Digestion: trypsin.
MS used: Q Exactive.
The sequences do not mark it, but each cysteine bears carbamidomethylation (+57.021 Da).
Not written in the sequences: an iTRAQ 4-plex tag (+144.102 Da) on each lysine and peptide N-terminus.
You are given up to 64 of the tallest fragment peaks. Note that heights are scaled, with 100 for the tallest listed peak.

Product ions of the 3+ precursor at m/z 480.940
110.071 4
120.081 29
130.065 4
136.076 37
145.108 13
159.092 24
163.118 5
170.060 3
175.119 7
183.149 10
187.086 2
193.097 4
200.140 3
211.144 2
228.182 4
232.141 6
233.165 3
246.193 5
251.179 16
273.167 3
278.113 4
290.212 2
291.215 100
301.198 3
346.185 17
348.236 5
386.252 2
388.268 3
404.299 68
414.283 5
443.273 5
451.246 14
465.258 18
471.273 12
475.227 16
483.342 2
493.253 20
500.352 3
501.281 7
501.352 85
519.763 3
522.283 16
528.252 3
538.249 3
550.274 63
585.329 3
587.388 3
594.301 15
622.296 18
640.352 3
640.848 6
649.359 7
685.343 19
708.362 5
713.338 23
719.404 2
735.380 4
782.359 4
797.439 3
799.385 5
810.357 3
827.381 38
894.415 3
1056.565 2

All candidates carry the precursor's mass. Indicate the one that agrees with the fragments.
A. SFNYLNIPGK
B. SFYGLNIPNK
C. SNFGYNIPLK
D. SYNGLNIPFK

Final answer: C, SNFGYNIPLK.

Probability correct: 0.99
Assigned peaks: 291.22 is y1 +K; 404.30 is y2 +L; 501.35 is y3 +P; 251.18 is y3²⁺; 232.14 is b1 +S; 346.19 is b2 +N; 493.25 is b3 +F; 550.27 is b4 +G; 713.34 is b5 +Y; 827.38 is b6 +N; 483.34 is y3-H2O; 810.36 is b6-NH3; 465.26 is a3; 522.28 is a4; 685.34 is a5; 799.39 is a6; 183.15 is IP-CO internal; 211.14 is IP internal; 278.11 is YN internal; 120.08 is immonium F; 136.08 is immonium Y; 145.11 is cleaved tag